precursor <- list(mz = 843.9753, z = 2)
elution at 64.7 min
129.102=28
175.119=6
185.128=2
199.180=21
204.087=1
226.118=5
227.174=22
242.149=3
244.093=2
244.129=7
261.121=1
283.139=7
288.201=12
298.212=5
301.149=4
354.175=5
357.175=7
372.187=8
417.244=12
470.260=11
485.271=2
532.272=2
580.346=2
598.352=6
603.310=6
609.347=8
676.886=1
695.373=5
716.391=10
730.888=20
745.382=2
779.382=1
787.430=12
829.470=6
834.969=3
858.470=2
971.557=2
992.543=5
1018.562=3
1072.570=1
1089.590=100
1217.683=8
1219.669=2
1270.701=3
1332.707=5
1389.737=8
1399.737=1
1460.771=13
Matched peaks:
| m/z | ion |
|---|---|
| 175.119 | y1 |
| 185.128 | internal-LA |
| 199.180 | a2 |
| 227.174 | b2 |
| 242.149 | internal-LAG |
| 244.093 | internal-AGD |
| 244.129 | internal-DK |
| 261.121 | internal-PY |
| 288.201 | y2 |
| 298.212 | b3 |
| 301.149 | internal-GDK |
| 357.175 | internal-LAGD |
| 372.187 | internal-AGDK |
| 417.244 | y3 |
| 470.260 | b5 |
| 532.272 | y4 |
| 580.346 | b6-18 |
| 598.352 | b6 |
| 603.310 | y5 |
| 609.347 | y10^2+ |
| 695.373 | y12^2+ |
| 716.391 | y6 |
| 730.888 | y13^2+ |
| 787.430 | y14^2+ |
| 829.470 | y7 |
| 834.969 | parent-18^2+ |
| 858.470 | b8 |
| 971.557 | b9 |
| 992.543 | y8 |
| 1072.570 | y9-17 |
| 1089.590 | y9 |
| 1217.683 | y10 |
| 1270.701 | b12 |
| 1332.707 | y11 |
| 1389.737 | y12 |
| 1399.737 | b13 |
| 1460.771 | y13 |
Putative IDs:
* ILAGDKPYILADELR [high]
Modifications: none; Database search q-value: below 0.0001; Order taken from the database: none

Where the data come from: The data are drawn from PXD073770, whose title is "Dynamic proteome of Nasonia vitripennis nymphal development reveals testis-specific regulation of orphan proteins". Sample: Nasonia vitripennis. For digestion, trypsin was used. Acquired on Q Exactive HF.